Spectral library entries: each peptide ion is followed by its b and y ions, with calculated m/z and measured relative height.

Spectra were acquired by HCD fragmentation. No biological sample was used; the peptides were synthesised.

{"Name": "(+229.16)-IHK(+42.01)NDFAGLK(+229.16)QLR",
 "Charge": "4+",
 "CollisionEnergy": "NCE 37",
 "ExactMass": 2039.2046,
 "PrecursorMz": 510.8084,
 "ms2": [[175.119, 0.31, "y1"], [240.660, 0.12, "b2(2+)"], [288.203, 0.03, "y2"], [325.713, 0.32, "b3(2+)"], [343.254, 0.91, "b1"], [382.734, 0.48, "b4(2+)"], [387.263, 0.03, "y4(2+)"], [416.262, 0.05, "y3"], [440.248, 0.85, "b5(2+)"], [443.805, 0.05, "y5(2+)"], [472.316, 0.64, "y6(2+)"], [480.313, 0.98, "b2"], [507.835, 1.00, "y7(2+)"], [577.811, 0.04, "b8(2+)"], [581.369, 0.88, "y8(2+)"], [638.882, 0.48, "y9(2+)"], [650.419, 0.08, "b3"], [695.904, 0.58, "y10(2+)"], [780.957, 0.11, "y11(2+)"], [879.489, 0.03, "b5"]]}

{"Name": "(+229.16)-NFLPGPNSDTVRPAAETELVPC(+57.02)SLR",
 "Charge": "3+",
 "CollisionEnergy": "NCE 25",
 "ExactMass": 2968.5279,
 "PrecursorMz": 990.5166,
 "ms2": [[175.119, 0.09, "y1"], [344.213, 0.13, "b1"], [491.282, 0.21, "b2"], [604.366, 0.77, "b3"], [632.318, 0.09, "y5"], [764.409, 0.14, "b12(2+)"], [844.471, 0.06, "y7"], [899.978, 0.58, "y16(2+)"], [948.494, 0.12, "b16(2+)"], [969.536, 0.36, "b7"], [973.514, 0.04, "y8"], [1063.539, 0.14, "b18(2+)"], [1074.561, 0.08, "y9"], [1106.555, 0.04, "y20(2+)"], [1120.081, 0.05, "b19(2+)"], [1135.066, 0.08, "y21(2+)"], [1169.616, 0.18, "b20(2+)"], [1171.594, 0.24, "b9"], [1183.592, 1.00, "y22(2+)"], [1240.134, 0.10, "y23(2+)"], [1313.668, 0.09, "y24(2+)"], [1442.731, 0.13, "y13"]]}

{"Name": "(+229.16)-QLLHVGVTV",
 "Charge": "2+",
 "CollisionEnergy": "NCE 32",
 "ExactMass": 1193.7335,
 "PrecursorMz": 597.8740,
 "ms2": [[110.071, 0.14, "imm H"], [219.134, 0.14, "y2"], [358.229, 0.03, "b1"], [361.232, 0.79, "b4(2+)"], [410.766, 0.26, "b5(2+)"], [439.276, 1.00, "b6(2+)"], [471.313, 0.07, "b2"], [474.292, 0.04, "y5"], [488.811, 0.49, "b7(2+)"], [539.335, 0.18, "b8(2+)"], [584.397, 0.34, "b3"], [611.351, 0.02, "y6"], [721.456, 0.23, "b4"], [820.524, 0.06, "b5"], [877.546, 0.03, "b6"], [976.614, 0.02, "b7"]]}

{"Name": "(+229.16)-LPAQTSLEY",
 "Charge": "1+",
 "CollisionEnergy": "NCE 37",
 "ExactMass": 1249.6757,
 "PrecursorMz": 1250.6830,
 "ms2": [[343.254, 1.00, "b1"], [440.307, 0.13, "b2"], [511.344, 0.25, "b3"], [639.403, 0.29, "b4"], [740.450, 0.17, "b5"], [827.482, 0.20, "b6"], [908.436, 0.02, "y8"], [940.567, 0.07, "b7"], [1069.609, 0.06, "b8"]]}

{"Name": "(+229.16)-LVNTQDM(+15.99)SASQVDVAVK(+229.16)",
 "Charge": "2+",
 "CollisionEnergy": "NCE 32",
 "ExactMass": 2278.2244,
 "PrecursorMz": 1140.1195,
 "ms2": [[343.254, 0.45, "b1"], [376.276, 1.00, "y1"], [442.323, 0.50, "b2"], [475.344, 0.48, "y2"], [546.381, 0.55, "y3"], [556.366, 0.31, "b3"], [645.450, 0.77, "y4"], [657.413, 0.18, "b4"], [760.477, 0.32, "y5"], [785.472, 0.22, "b5"], [859.545, 0.20, "y6"], [900.499, 0.64, "b6"], [987.604, 0.11, "y7"], [1047.534, 0.07, "b7"], [1074.636, 0.22, "y8"], [1134.566, 0.05, "b8"], [1145.673, 0.10, "y9"], [1205.603, 0.11, "b9"], [1232.705, 0.12, "y10"], [1292.635, 0.04, "b10"], [1379.740, 0.11, "y11"], [1420.694, 0.06, "b11"], [1494.767, 0.04, "y12"]]}

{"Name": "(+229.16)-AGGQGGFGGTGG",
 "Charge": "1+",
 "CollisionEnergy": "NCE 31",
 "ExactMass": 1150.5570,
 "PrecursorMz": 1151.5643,
 "ms2": [[301.207, 0.98, "b1"], [358.229, 0.61, "b2"], [415.250, 0.32, "b3"], [543.309, 0.66, "b4"], [600.330, 0.80, "b5"], [657.352, 0.69, "b6"], [804.420, 1.00, "b7"], [851.364, 0.43, "y11"], [861.442, 0.77, "b8"], [918.463, 0.80, "b9"], [1019.511, 0.55, "b10"], [1076.532, 0.51, "b11"]]}

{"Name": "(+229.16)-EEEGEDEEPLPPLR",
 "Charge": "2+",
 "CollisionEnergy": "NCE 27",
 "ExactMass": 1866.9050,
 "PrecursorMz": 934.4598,
 "ms2": [[175.119, 0.29, "y1"], [359.213, 0.31, "b1"], [385.256, 0.09, "y3"], [482.309, 0.66, "y4"], [488.255, 0.33, "b2"], [617.298, 0.38, "b3"], [674.319, 0.06, "b4"], [692.445, 0.80, "y6"], [803.362, 0.19, "b5"], [821.488, 0.35, "y7"], [918.389, 1.00, "b6"], [950.531, 0.85, "y8"], [1047.432, 0.28, "b7"], [1065.557, 0.12, "y9"], [1176.474, 0.47, "b8"], [1194.600, 0.04, "y10"], [1251.622, 0.17, "y11"], [1273.527, 0.05, "b9"], [1380.664, 0.09, "y12"], [1386.611, 0.32, "b10"], [1509.707, 0.08, "y13"], [1693.801, 0.03, "b13"]]}

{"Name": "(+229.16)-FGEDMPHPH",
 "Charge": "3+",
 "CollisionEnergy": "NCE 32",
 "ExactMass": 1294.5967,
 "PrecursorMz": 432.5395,
 "ms2": [[156.077, 0.16, "y1"], [195.598, 0.02, "y3(2+)"], [244.124, 0.20, "y4(2+)"], [253.130, 0.77, "y2"], [309.644, 0.01, "y5(2+)"], [377.239, 0.08, "b1"], [390.188, 0.05, "y3"], [434.260, 0.19, "b2"], [487.241, 0.20, "y4"], [563.303, 0.25, "b3"], [618.282, 0.01, "y5"], [678.330, 1.00, "b4"], [733.309, 0.02, "y6"], [809.370, 0.08, "b5"]]}

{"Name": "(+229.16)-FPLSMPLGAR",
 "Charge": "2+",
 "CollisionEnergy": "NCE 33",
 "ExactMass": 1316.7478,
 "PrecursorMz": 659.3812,
 "ms2": [[175.119, 0.17, "y1"], [303.178, 0.02, "y3"], [377.239, 1.00, "b1"], [471.265, 0.03, "y9(2+)"], [474.291, 0.02, "b2"], [513.314, 0.07, "y5"], [587.375, 0.04, "b3"], [644.355, 0.05, "y6"], [674.407, 0.09, "b4"], [731.387, 0.07, "y7"], [805.448, 0.16, "b5"], [844.471, 0.03, "y8"], [941.524, 0.76, "y9"], [1015.585, 0.03, "b7"], [1072.606, 0.02, "b8"], [1143.643, 0.03, "b9"]]}

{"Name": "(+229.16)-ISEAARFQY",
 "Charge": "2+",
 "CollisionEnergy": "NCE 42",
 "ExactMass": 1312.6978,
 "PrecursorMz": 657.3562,
 "ms2": [[182.081, 0.08, "y1"], [310.140, 0.04, "y2"], [343.254, 0.36, "b1"], [429.256, 0.21, "b6(2+)"], [430.286, 0.21, "b2"], [457.208, 0.04, "y3"], [502.790, 0.04, "b7(2+)"], [559.329, 0.80, "b3"], [566.819, 0.05, "b8(2+)"], [613.309, 0.08, "y4"], [630.366, 1.00, "b4"], [684.346, 0.10, "y5"], [701.403, 0.49, "b5"], [755.383, 0.34, "y6"], [884.426, 0.08, "y7"], [971.458, 0.48, "y8"]]}